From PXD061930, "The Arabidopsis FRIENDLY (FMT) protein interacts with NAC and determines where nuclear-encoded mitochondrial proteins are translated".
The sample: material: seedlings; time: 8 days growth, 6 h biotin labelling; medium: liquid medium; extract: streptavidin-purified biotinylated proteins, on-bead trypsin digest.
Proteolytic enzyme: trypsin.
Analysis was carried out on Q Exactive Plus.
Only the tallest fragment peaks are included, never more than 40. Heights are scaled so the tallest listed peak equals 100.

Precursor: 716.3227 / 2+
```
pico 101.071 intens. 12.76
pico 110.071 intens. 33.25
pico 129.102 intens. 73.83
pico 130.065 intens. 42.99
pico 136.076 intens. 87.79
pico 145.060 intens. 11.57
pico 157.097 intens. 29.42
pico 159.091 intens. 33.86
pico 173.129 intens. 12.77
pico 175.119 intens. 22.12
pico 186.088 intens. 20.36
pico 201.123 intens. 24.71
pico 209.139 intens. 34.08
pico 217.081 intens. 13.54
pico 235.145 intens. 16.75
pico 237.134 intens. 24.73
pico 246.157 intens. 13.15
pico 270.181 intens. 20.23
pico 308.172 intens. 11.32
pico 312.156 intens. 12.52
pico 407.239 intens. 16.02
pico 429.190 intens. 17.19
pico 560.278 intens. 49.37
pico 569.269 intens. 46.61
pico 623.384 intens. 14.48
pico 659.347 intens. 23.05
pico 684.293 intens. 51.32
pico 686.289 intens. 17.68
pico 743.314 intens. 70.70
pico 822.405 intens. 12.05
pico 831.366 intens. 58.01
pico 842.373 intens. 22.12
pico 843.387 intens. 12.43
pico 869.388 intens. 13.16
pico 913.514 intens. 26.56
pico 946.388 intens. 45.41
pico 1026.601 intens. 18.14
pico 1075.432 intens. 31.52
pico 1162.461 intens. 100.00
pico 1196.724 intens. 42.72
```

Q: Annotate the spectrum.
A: y1+ +R 175.119, y5+ 569.269, y6+ +N[+0.9840] 684.293, y7+ +F 831.366, y8+ +D 946.388, y9+ +E 1075.432, y10+ +S 1162.461, b2+ +GV 157.097, b3+ +I 270.181, a2+ 129.102, internal GS 145.060, internal IS-CO 173.129, internal IS 201.123, internal SE 217.081, immonium Y 136.076

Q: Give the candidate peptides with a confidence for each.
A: {"GVISEDFN[+0.9840]SYGSR": 0.99}

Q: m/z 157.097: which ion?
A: Ion: b2+. m/z: 157.097. Corresponds to the first 2 residues (GV), charge 1+.